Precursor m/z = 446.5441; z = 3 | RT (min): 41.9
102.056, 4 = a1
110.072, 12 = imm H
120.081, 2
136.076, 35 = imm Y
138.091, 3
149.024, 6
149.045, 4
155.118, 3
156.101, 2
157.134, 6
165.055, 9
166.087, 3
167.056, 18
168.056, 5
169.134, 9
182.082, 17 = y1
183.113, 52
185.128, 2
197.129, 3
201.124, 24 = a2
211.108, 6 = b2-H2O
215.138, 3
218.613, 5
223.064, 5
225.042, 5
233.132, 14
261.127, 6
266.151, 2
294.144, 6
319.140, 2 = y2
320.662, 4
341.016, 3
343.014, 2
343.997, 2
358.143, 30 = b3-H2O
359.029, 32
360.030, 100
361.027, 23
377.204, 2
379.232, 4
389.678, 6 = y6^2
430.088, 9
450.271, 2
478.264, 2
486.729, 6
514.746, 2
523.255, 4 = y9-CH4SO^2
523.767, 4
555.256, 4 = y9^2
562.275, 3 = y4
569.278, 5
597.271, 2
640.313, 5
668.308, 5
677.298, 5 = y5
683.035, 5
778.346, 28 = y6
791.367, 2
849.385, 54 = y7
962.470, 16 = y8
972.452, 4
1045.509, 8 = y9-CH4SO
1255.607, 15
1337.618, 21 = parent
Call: EVM[Oxidation]LATDRSHY
How sure: 0.99
Formula: C56H88N16O20S
Precursor error: +1.7 ppm
Explained intensity: 40%
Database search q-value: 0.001
Protein's organism: Homo sapiens
Observed mass: 1336.610 Da

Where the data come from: Species of origin: Homo sapiens. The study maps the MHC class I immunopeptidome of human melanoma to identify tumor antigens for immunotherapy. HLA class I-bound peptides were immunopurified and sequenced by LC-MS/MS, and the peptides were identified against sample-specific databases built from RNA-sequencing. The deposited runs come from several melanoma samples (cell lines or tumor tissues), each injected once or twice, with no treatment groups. The peptides went into the measurement without being digested by a protease. Spectra from orbitrap.